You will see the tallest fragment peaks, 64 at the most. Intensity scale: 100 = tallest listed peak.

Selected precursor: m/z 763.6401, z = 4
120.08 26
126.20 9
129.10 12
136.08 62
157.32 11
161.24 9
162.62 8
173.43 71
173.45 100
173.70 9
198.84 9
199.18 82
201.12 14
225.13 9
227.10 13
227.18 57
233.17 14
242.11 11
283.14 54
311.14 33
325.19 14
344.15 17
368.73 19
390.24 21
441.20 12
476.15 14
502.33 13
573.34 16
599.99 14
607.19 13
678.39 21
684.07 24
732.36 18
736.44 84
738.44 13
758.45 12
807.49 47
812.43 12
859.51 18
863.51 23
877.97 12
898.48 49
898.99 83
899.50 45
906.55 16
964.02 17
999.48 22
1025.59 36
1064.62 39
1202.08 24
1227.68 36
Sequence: LIYFIDDMNMPEVDKYGTVAPHTLIR
Confidence in the match: strong
Also possible: none in contention
Formula: C139H215N33O40S2
Calculated monoisotopic mass: 3050.5246 Da
Cleavages seen: 10 of 25
Species: Mus musculus
Observed mass: 3050.531 Da
Order not shown by the fragments: F4-N9, P11-D14, G17-T18, V19-A20, P21-H22, T23-R26
Annotated peaks: 502.33: y4; 736.44: y6; 368.73: y6²⁺; 906.55: y8; 1064.62: y10; 1227.68: y11; 678.39: y12²⁺; 898.48: y16²⁺; 964.02: y17²⁺; 227.18: b2; 390.24: b3; 199.18: a2; 201.12: internal TV; 227.10: internal PE; 283.14: internal YF-CO; 311.14: internal YF; 344.15: internal IDD; 441.20: internal PEVD; 476.15: internal DDMN; 732.36: internal PEVDKY; 120.08: Imm-F; 136.08: Imm-Y; 898.99: y16²⁺ M+1

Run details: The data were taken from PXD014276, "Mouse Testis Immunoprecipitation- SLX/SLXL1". The specimen is from Mus musculus. Recorded for this sample: material: testis lysate; treatment: SLX/SLXL1 antibody immunoprecipitation. The digesting enzyme was trypsin. The data were collected using HCD fragmentation.